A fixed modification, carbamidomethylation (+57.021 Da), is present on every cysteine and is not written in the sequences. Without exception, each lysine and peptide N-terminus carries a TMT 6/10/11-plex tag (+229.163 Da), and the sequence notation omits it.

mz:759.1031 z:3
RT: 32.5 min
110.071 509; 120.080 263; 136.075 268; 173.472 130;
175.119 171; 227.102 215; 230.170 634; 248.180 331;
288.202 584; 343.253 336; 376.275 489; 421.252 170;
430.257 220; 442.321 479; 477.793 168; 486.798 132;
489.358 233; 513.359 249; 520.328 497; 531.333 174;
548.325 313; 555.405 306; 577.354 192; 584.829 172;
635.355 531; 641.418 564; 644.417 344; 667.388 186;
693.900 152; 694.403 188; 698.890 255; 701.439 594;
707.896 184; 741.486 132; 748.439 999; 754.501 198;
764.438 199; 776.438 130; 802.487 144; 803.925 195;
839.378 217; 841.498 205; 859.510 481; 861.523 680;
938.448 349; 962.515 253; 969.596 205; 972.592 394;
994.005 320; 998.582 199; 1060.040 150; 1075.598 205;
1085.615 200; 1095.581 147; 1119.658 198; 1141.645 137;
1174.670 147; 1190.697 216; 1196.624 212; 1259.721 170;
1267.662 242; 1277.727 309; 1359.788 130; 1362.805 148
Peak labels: none made
Top hit: no reliable match
Precursor neutral mass: 2274.287 Da

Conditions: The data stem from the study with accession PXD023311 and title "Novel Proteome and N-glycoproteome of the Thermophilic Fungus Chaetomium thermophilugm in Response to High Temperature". The sample material stems from Thermochaetoides thermophila. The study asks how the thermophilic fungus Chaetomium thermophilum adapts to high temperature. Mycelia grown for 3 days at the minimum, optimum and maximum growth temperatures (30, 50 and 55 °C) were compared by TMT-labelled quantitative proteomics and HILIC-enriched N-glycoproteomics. Conditions of this sample: strain: CGMCC 3.17990; material: mycelium; medium: CCM medium; time: 3 days growth; temperature: 30, 50 and 55 °C mixed in one TMT set; fraction: 9. Proteins were digested with trypsin. Run on Q Exactive Plus, fragmented with HCD.